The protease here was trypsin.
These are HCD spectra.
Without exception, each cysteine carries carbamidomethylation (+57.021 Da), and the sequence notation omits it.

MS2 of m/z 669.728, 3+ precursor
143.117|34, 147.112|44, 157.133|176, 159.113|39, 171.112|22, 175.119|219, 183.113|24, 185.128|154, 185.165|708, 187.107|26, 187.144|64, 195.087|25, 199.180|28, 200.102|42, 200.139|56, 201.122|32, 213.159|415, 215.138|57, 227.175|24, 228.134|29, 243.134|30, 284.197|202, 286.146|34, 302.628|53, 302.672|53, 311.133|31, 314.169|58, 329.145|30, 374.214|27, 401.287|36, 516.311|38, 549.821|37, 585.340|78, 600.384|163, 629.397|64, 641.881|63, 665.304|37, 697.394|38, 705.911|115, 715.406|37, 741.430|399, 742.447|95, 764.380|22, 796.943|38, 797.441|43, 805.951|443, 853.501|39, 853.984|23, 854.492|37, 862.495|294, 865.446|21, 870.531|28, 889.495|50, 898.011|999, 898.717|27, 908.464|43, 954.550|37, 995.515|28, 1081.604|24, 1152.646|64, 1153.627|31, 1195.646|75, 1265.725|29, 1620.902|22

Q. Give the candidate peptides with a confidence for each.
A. VIALEAQLANLRDLLAQR (near certain, 99%)

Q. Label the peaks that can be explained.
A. {"898.011": "y16++", "185.165": "a2", "805.951": "y14++", "213.159": "b2", "741.430": "y13++", "862.495": "y15++", "175.119": "y1", "284.197": "b3", "157.133": "internal IA-CO", "600.384": "y5", "185.128": "internal IA", "705.911": "y12++", "585.340": "y10++", "1152.646": "y10-NH3", "641.881": "y11++", "314.169": "internal ALE", "215.138": "internal LE-CO", "200.139": "internal NL-CO", "889.495": "y16-NH3++", "797.441": "y14-NH3++", "200.102": "internal AQ", "853.501": "y7-H2O", "697.394": "y6-H2O", "796.943": "y14-H2O++", "715.406": "y6", "549.821": "y9++", "954.550": "y17++", "854.492": "y15-NH3++ isotope", "311.133": "internal EAQ-H2O", "329.145": "internal EAQ", "243.134": "internal LE", "1265.725": "y11-NH3", "228.134": "internal NL", "199.180": "internal LL-CO", "374.214": "y3", "227.175": "internal LL", "1081.604": "y9-NH3", "853.984": "y15-NH3++"}

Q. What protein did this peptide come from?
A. COP9 signalosome complex subunit 4 (EmuJ_000688950, A0A068Y3M9), residues 98 to 115.

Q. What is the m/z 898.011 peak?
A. The peak at m/z 898.011 is the ion y16++, which here means the last 16 residues (ALEAQLANLRDLLAQR), charge 2+.